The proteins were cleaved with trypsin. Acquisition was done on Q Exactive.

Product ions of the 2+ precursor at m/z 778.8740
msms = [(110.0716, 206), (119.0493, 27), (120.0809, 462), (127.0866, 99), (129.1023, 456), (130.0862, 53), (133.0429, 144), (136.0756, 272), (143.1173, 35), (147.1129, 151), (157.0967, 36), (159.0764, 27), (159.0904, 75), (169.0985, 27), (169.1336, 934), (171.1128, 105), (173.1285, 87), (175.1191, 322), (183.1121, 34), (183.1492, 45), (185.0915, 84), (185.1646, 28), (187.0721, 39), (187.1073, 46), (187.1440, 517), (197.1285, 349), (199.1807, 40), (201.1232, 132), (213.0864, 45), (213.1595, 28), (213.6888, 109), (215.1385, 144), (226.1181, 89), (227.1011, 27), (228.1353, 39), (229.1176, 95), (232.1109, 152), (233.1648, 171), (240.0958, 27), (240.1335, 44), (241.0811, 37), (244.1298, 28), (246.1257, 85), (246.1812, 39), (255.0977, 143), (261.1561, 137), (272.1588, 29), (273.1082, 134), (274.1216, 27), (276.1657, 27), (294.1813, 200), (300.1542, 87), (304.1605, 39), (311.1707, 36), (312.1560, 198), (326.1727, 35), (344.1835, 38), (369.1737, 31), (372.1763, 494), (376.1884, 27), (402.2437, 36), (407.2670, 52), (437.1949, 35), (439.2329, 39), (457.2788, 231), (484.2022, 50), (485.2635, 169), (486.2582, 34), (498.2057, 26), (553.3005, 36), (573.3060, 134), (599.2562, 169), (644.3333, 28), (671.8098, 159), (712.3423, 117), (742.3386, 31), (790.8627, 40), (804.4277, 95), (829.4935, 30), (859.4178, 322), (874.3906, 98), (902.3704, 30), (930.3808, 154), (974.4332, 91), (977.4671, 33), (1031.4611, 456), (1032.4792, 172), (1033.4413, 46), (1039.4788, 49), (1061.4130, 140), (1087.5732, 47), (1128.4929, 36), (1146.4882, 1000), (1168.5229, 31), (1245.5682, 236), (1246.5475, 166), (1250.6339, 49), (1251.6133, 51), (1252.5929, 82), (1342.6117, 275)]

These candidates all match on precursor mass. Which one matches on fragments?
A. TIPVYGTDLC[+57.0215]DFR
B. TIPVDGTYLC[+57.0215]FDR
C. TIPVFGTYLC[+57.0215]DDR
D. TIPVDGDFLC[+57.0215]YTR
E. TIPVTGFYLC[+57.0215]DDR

D = TIPVDGDFLC[+57.0215]YTR.

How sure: confident
Peak annotations: 120.0809: imm. F, 133.0429: imm. C(cam), 136.0756: imm. Y, 175.1191: y(1)+, 187.1440: a(2)+, 197.1285: b(2)-H2O+, 215.1385: b(2)+, 246.1257: LC[+57.0215]-CO internal, 274.1216: LC[+57.0215] internal, 276.1657: y(2)+, 294.1813: b(3)-H2O+, 312.1560: PVD internal, 369.1737: PVDG internal, 376.1884: DFL internal, 439.2329: y(3)+, 484.2022: PVDGD internal, 599.2562: y(4)+, 671.8098: y(11)++, 712.3423: y(5)+, 859.4178: y(6)+, 974.4332: y(7)+, 1031.4611: y(8)+, 1128.4929: y(9)-H2O+, 1146.4882: y(9)+, 1245.5682: y(10)+, 1342.6117: y(11)+